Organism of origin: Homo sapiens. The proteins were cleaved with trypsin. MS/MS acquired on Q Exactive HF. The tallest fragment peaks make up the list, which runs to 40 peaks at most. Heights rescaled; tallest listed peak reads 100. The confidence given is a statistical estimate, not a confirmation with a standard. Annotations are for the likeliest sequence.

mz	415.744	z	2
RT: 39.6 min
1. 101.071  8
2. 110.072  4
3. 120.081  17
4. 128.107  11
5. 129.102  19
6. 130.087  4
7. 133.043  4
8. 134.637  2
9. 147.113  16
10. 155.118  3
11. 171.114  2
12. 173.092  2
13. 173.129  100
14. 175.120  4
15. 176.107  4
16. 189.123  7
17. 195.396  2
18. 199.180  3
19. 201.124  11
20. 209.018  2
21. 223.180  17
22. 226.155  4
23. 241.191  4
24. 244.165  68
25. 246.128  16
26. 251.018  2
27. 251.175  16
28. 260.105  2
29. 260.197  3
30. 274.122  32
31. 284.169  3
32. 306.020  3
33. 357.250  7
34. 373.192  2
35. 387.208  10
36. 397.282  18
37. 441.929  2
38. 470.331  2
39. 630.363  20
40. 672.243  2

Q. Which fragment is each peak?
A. 129.102 [y1-18], 130.087 [y1-17], 133.043 [imm. C(cam)], 147.113 [y1], 173.129 [a2], 201.124 [b2], 226.155 [y2-18], 244.165 [y2], 246.128 [int(C[+57.0215]L-28)], 260.105 [int(VC[+57.0215])], 274.122 [int(C[+57.0215]L)], 357.250 [y3], 373.192 [int(VC[+57.0215]L)], 387.208 [int(C[+57.0215]LI)], 470.331 [y4], 630.363 [y5]

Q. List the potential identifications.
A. TVC[+57.0215]LIPK
Confidence: secure
Lower-ranked matches: -